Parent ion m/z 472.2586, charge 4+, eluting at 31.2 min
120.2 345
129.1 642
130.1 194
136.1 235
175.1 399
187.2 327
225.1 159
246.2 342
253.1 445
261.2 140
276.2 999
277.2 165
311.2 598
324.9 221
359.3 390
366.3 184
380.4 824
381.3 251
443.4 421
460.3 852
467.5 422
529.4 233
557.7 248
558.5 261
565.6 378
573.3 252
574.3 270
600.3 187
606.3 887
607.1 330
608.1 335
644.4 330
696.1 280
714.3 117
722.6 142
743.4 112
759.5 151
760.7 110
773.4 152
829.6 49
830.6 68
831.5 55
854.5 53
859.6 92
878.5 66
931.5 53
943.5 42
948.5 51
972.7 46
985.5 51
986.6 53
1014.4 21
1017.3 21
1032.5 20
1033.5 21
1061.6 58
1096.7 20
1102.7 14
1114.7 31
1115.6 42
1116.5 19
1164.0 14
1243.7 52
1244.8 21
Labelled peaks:
136.1 imm. Y
175.1 y1
225.1 a2
246.2 y2
253.1 b2
359.3 y3
366.3 b3
460.3 y4
557.7 y10++
573.3 y5
644.4 y6
714.3 b12++
743.4 y7
854.5 y8-NH3
986.6 y9
1114.7 y10
Candidates:
#1 DHIDYQKDKVALTLAR	almost certain, 99%
Modifications: none
Intensity explained: 29%
Bonds covered: 11 of 15
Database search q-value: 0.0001
Source protein: E3 SUMO-protein ligase ZNF451 (ZNF451, Q9Y4E5)
Residues: 69-84
Organism: Homo sapiens
Precursor neutral mass: 1885.005 Da
Residues the ladder does not order: D1-H2, D4-Q6, D8-K9

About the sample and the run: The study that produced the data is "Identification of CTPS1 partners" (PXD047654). The origin of the sample is Homo sapiens. Recorded for this sample: strain: HEK293T; material: cells; extract: GFP-Trap immunoprecipitate, on-bead tryptic digest. Proteolytic enzyme: trypsin. The spectra come from Orbitrap Fusion, and fragmentation was by HCD. Expect fragment mass errors of up to 0.5 m/z.